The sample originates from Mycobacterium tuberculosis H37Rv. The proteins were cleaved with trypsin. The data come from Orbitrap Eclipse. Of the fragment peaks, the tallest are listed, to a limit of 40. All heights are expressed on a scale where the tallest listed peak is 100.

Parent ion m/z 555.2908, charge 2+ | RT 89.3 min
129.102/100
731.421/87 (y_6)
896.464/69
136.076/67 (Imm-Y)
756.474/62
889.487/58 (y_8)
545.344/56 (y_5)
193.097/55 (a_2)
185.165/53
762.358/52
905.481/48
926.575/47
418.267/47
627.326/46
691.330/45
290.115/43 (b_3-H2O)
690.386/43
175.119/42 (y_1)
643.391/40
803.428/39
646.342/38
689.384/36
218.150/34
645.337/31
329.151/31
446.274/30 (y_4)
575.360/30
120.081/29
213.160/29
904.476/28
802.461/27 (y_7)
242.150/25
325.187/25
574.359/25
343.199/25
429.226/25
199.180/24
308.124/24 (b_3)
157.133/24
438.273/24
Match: GYSAWVTGLR, probability 99%
Mods: none; Chemical formula: C51H76N14O14; Calculated mass: 1108.5665 Da; Share of listed intensity explained: 29%; Bonds covered: 6 of 9; Protein match: Adenosine 5'-phosphosulfate reductase (cysH, P9WIK3); Protein positions: 155-164; Species: Mycobacterium tuberculosis; Order not shown by the fragments: G1-Y2, T7-L9